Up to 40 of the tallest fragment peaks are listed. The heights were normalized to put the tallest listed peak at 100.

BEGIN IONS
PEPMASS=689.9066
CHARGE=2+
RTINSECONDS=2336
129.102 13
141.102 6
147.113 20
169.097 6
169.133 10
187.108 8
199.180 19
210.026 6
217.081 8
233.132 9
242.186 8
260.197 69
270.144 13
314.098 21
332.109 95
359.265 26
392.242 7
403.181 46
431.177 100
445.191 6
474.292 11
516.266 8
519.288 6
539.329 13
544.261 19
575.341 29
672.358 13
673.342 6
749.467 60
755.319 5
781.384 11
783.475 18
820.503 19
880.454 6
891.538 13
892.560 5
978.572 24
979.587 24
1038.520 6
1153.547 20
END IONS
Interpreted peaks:
* 169.097 = b2-H2O
* 187.108 = b2
* 270.144 = b3-H2O
* 539.329 = y5
* 749.467 = y7
* 820.503 = y8
* 891.538 = y9
* 978.572 = y10
Sequence: VSTLSAAPLPPGLR
Probability correct: 90%
Molecular formula: C62H107N17O18
Share of listed intensity explained: 19%
Source protein: 4'-phosphopantetheinyl transferase AcpT (acpT, Q8X5U4)
Protein positions: 9-22
Observed mass: 1377.799 Da
Order not shown by the fragments: V1-S2, T3-L4, P8-L9, P10-R14

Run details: The study's record names Escherichia coli and Saccharomyces cerevisiae. Sample conditions: material: recombinant Trx-Pol32 RBM (aa 248-264) fusion protein expressed in E. coli; treatment: in vitro kinase reaction with TAP-tagged Cdc5. Protease for the digest: trypsin. The spectra come from Orbitrap Exploris 480, and fragmentation was by HCD.